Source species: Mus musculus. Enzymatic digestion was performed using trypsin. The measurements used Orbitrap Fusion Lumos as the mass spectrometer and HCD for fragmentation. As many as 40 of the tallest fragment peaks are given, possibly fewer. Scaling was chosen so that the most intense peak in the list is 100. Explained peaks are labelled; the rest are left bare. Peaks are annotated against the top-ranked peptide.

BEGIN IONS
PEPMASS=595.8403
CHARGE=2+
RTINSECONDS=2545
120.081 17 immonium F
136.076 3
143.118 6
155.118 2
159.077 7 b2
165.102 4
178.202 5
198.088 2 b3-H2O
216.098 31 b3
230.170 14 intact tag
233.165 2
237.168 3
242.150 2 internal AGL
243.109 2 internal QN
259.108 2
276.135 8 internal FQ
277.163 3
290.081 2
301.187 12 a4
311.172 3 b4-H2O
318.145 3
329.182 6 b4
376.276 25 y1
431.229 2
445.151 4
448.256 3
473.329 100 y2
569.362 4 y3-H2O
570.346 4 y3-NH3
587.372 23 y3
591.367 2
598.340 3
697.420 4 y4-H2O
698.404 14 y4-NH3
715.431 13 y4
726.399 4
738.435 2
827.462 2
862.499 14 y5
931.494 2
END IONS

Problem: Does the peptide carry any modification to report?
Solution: Yes. Modification entry: a TMT 6/10/11-plex tag on K9.

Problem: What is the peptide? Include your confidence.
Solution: SAGLFQNPK[+229.1629]
Est. probability: 99%

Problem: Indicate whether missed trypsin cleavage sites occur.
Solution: No.